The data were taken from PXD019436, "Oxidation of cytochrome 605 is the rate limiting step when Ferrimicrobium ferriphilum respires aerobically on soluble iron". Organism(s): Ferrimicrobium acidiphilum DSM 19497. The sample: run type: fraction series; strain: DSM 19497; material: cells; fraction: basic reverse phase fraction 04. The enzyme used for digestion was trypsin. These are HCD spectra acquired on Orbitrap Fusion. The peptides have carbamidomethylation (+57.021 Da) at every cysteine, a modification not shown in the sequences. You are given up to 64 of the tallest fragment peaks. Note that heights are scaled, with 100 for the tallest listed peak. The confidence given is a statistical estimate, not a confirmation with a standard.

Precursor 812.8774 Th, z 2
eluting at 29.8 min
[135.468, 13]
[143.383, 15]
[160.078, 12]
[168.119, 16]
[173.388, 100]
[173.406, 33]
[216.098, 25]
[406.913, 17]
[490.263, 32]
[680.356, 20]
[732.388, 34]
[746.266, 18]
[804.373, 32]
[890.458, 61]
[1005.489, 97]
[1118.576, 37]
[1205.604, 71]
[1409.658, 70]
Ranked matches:
  SQGM[Oxidation]SLDSAEIDLSR, very high
Formula: C64H109N19O28S
Calculated monoisotopic mass: 1623.7410 Da
Error: -0.5 ppm
Explained intensity: 65%
Protein match: ATP-dependent RecD-like DNA helicase (recD2, A0A0D8FR69)
Location: 349-363
Species: Ferrimicrobium acidiphilum
Neutral mass: 1623.740 Da
Peak annotations: {"1005.489": "y9", "1205.604": "y11", "1409.658": "y13", "890.458": "y8", "1118.576": "y10", "732.388": "y6", "490.263": "y4", "804.373": "precursor-NH3²⁺", "216.098": "b2"}